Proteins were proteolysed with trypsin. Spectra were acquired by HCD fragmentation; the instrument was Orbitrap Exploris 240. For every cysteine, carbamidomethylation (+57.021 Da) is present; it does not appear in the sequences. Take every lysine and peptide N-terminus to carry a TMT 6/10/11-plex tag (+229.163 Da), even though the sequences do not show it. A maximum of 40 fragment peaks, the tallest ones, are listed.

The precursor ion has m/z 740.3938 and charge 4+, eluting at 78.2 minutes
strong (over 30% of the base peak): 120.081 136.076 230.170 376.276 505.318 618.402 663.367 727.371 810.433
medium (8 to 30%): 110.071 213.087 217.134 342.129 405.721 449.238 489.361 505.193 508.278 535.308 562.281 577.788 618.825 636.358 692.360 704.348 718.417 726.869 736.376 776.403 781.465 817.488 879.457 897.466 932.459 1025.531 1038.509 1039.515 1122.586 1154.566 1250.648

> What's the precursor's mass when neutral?
2957.546 Da [(m/z − 1.00728) × 4].

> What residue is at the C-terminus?
That is lysine (K).

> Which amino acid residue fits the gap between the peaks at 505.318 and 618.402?
Taking the difference yields 113.084, in agreement with leucine or isoleucine (L/I), residue mass 113.084.

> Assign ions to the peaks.
120.081 immonium F, 136.076 immonium Y, 213.087 internal PD, 230.170 cleaved tag, 342.129 internal PDE, 376.276 y1, 505.193 internal PDEY, 505.318 y2, 535.308 b3, 618.402 y3, 663.367 b4, 781.465 y4, 810.433 b5, 879.457 b6-H2O, 897.466 b6, 1025.531 b7, 1122.586 y7, 1154.566 b8, 1250.648 y9

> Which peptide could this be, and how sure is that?
SFAQFSQEIGLASLGAPDEYIEK
Probability correct: 0.99

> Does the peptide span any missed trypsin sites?
The peptide contains none.

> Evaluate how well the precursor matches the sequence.
Computed m/z 740.3930, giving +1.1 ppm error.